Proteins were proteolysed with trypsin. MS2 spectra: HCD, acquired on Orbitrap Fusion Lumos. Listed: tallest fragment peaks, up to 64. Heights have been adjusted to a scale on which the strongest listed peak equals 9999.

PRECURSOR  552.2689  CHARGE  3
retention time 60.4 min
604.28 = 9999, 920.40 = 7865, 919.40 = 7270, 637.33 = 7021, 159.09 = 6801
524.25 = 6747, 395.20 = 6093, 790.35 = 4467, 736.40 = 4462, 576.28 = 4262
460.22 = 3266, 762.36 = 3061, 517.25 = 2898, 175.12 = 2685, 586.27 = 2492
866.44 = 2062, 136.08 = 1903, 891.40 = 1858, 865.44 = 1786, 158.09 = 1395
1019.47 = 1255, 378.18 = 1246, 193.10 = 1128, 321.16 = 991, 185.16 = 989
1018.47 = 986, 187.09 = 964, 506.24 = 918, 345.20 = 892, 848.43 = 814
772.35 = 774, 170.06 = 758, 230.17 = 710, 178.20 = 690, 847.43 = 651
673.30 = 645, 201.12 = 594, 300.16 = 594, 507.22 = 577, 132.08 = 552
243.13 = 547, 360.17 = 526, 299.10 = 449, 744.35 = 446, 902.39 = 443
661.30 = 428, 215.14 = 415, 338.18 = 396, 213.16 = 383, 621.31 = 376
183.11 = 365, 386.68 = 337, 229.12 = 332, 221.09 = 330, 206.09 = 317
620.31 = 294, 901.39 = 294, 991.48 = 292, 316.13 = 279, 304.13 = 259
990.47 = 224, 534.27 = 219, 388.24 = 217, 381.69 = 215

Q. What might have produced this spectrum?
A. (tmt)-DDGSWEVIEGYR
Conf.: very strong, 99%

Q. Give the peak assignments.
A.
136.08	immonium Y
158.09	y1-NH3
159.09	immonium W
175.12	y1
185.16	int VI-CO
193.10	int GY-CO
201.12	int EV-CO
213.16	int VI
215.14	int IE-CO
221.09	int GY
229.12	int EV
230.17	cleaved tag
243.13	int IE
300.16	int IEG
316.13	int WE
321.16	y2-NH3
338.18	y2
345.20	b1
378.18	y3-NH3
395.20	y3
460.22	b2
506.24	y4-H2O
507.22	y4-NH3
517.25	b3
524.25	y4
576.28	a4
586.27	b4-H2O
604.28	b4
620.31	y5-NH3
637.33	y5
736.40	y6
762.36	a5
772.35	b5-H2O
790.35	b5
847.43	y7-H2O
865.44	y7
891.40	a6
901.39	b6-H2O
919.40	b6
920.40	b6 iso1
990.47	a7
1018.47	b7
1019.47	b7 iso1

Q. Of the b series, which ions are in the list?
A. b1, b2, b3, b4, b5, b6 and b7.

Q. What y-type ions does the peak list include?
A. y1, y2, y3, y4, y5, y6 and y7.

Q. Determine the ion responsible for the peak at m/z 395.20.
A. m/z 395.20: y3, the last 3 residues (GYR), charge 1+.

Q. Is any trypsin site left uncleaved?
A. None present.